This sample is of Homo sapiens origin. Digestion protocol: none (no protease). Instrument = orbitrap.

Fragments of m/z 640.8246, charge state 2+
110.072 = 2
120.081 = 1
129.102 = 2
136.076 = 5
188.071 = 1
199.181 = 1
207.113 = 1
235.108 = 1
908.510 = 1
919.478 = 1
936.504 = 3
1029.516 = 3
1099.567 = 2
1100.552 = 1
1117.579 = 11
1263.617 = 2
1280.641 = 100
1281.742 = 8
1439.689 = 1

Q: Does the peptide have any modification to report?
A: Modifications to report: none.

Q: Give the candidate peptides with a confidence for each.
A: YAFLRREYY
Confidence: 99%
Runners-up: nothing close

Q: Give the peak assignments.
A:
120.081 → immonium F
136.076 → immonium Y
207.113 → a2
235.108 → b2
908.510 → a7
919.478 → b7-NH3
936.504 → b7
1029.516 → y7-NH3
1099.567 → b8
1100.552 → y8-NH3
1117.579 → y8
1280.641 → precursor

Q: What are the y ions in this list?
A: y8.

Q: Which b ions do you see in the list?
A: b2, b7 and b8.

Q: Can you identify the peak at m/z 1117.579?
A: m/z 1117.579 is y8: the last 8 residues (AFLRREYY), charge 1+.

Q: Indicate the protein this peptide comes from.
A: GPI-anchor transamidase component PIGU (PIGU, Q9H490), residues 407 to 415.